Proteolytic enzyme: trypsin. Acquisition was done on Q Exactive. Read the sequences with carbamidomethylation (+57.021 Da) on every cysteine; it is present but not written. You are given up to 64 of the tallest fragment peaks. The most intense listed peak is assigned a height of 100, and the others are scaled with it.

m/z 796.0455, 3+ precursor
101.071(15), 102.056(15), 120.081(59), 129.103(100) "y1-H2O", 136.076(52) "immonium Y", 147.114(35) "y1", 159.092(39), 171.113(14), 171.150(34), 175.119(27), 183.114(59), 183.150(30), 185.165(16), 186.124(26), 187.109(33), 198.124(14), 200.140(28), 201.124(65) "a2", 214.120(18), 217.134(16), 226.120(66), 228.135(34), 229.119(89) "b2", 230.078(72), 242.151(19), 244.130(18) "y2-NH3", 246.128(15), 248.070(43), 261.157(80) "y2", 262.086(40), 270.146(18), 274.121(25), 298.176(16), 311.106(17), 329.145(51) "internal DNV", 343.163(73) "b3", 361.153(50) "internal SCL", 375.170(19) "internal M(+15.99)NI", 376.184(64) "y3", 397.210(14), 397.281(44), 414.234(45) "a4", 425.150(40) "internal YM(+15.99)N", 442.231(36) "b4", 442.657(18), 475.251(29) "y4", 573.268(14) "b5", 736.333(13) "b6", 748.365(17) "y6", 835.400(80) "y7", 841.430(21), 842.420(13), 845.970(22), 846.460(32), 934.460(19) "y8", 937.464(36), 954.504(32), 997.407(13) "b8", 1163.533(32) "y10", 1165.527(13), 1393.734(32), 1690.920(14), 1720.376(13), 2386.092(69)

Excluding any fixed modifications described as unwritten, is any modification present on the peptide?
Yes, it is modified: oxidation on M7.

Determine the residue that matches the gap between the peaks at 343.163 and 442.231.
With a residue mass of 99.068, valine (V) matches the gap of 99.068.

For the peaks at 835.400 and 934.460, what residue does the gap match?
The residue mass of valine (V) is 99.068, which matches the gap of 99.060.

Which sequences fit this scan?
1. LDNVMYM(+15.99)NIINDVSCLVDNK	high

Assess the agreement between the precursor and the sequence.
Against the calculated m/z of 796.0411, the error is +5.5 ppm.

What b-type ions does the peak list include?
b2, b3, b4, b5, b6 and b8.

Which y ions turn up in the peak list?
y1, y2, y3, y4, y6, y7, y8 and y10.

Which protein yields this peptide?
Transposase (putative) YhgA-like domain-containing protein (HMPREF9195_00095, A0AA87NSU3, Treponema medium), residues 50 to 69.